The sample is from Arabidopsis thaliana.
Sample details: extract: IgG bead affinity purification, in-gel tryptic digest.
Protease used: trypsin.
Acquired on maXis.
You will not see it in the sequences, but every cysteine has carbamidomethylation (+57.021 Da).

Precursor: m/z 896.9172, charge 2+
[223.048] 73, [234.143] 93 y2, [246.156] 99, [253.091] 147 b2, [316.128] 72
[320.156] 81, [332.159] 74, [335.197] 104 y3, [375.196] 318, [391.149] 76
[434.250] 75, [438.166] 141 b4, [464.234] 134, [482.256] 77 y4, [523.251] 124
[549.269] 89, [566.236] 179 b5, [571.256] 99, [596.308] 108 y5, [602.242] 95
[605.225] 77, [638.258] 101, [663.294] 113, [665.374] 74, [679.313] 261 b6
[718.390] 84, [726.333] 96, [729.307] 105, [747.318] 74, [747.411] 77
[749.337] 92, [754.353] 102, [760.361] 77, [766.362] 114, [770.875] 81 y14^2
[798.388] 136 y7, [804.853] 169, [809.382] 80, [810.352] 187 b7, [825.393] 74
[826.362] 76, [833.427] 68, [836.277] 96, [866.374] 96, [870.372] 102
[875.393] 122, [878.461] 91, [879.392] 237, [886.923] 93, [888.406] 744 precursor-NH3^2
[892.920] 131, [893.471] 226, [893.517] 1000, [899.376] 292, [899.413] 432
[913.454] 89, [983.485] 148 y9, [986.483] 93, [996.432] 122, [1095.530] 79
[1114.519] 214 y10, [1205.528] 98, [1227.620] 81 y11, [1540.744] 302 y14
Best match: DHGQQIMNATTNFTSK (confidence 99%)
Modified residues: none; Calculated monoisotopic mass: 1791.8210 Da; Error: -0.6 ppm; Share of listed intensity explained: 32%; Backbone bonds with an ion: 10 of 15; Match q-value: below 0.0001